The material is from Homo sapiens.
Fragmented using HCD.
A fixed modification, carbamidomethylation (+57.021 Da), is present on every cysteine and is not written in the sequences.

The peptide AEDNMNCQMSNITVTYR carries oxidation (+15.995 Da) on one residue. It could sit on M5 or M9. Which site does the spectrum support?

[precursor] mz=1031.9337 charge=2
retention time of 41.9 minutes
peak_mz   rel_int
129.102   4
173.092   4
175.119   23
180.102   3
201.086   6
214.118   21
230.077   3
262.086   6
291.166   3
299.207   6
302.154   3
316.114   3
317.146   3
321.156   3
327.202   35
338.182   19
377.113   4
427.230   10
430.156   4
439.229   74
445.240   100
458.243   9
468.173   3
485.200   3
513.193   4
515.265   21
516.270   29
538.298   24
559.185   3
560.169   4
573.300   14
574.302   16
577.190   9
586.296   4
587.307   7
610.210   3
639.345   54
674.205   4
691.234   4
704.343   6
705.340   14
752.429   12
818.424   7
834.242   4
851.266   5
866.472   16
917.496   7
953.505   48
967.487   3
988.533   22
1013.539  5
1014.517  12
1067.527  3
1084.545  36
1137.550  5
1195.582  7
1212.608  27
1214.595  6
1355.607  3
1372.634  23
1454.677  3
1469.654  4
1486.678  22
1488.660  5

The modification is on M5: AEDNM(ox)NCQMSNITVTYR. What is seen for y9 at 1084.545, y10 at 1212.608 and y11 at 1372.634 fits M5 and does not fit M9.

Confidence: 99%
Annotated peaks: 175.119 = y1 +R; 338.182 = y2 +Y; 439.229 = y3 +T; 538.298 = y4 +V; 639.345 = y5 +T; 752.429 = y6 +I; 866.472 = y7 +N; 953.505 = y8 +S; 1084.545 = y9 +M; 1212.608 = y10 +Q; 1372.634 = y11 +C; 1486.678 = y12 +N; 201.086 = b2 +AE; 316.114 = b3 +D; 430.156 = b4 +N; 577.190 = b5 +M(ox); 691.234 = b6 +N; 851.266 = b7 +C; 321.156 = y2-NH3; 1067.527 = y9-NH3; 1195.582 = y10-NH3; 1355.607 = y11-NH3; 1469.654 = y12-NH3; 513.193 = b5-CH4SO; 559.185 = b5-H2O; 560.169 = b5-NH3; 674.205 = b6-NH3; 834.242 = b7-NH3; 173.092 = a2; 230.077 = DN internal; 262.086 = NM(ox) internal; 377.113 = DNM(ox) internal